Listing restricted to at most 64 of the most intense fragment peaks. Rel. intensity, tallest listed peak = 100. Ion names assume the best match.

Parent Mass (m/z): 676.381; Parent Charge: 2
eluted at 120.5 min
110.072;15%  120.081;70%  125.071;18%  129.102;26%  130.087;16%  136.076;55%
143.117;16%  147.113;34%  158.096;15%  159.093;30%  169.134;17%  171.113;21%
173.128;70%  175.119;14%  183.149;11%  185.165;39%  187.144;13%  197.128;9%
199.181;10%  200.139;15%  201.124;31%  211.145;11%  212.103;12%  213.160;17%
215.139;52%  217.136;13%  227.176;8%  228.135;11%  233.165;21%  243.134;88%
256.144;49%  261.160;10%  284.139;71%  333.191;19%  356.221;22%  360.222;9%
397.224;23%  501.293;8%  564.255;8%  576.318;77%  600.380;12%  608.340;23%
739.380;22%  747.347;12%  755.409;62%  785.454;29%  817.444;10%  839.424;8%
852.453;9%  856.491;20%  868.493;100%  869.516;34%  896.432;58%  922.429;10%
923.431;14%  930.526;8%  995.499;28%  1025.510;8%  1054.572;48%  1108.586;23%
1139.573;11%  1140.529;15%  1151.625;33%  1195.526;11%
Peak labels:
  147.113 y1 +K
  360.222 y3 +NV
  608.340 y5 +TF
  755.409 y6 +F
  868.493 y7 +L
  1054.572 y8 +W
  1151.625 y9 +P
  576.318 y9++
  201.124 b2 +SL
  129.102 y1-H2O
  130.087 y1-NH3
  173.128 a2
  397.224 internal LPW
  120.081 imm. F
  159.093 imm. W
Peptide call: SLPWLFTFNVK (90%)
Monoisotopic mass: 1350.7336 Da
Share of listed intensity explained: 39%
Cleavages seen: 7 of 10
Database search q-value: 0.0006
Taxon: Rattus norvegicus
Measured neutral mass: 1350.747 Da

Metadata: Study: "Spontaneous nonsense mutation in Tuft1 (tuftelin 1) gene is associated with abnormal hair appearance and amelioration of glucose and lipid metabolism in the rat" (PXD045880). Sample from Rattus norvegicus. Peptides were generated by digestion with trypsin. Instrument and fragmentation method: Orbitrap Exploris 480, HCD.